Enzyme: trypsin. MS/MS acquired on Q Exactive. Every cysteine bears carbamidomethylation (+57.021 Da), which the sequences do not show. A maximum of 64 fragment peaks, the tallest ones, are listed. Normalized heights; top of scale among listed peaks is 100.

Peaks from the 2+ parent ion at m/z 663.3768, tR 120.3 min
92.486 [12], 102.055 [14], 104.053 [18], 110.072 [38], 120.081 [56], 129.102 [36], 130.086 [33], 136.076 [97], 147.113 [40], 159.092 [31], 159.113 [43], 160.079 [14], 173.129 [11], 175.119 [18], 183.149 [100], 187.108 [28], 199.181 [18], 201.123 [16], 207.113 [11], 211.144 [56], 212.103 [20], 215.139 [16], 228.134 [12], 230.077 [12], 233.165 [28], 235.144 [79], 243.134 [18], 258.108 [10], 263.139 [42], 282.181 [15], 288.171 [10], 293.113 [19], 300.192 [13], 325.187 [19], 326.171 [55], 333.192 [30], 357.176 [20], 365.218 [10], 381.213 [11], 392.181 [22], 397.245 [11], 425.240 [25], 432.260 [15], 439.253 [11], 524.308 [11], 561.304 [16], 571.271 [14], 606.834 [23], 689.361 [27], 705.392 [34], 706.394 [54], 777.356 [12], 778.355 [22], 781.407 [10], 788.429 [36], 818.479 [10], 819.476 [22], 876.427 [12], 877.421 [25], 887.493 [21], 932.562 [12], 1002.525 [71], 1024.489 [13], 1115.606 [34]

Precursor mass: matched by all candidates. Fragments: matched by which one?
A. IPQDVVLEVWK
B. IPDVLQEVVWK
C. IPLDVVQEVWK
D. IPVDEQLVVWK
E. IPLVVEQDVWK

Option C: IPLDVVQEVWK. In terms of matched b and y ions, the counts are 7 for A, 9 for B, 12 for C, 7 for D and 7 for E.

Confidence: very high
Fragment assignments: E immonium at 102.055, y1-H2O at 129.102, y1-NH3 at 130.086, y1 at 147.113, W immonium at 159.092, a2 at 183.149, b2 at 211.144, int(PLD) at 326.171, y2 at 333.192, int(VQE) at 357.176, int(PLDV) at 425.240, y3 at 432.260, b4 at 439.253, int(PLDVV) at 524.308, y4 at 561.304, y10^2 at 606.834, y5 at 689.361, y6 at 788.429, y7 at 887.493, y8 at 1002.525, y9 at 1115.606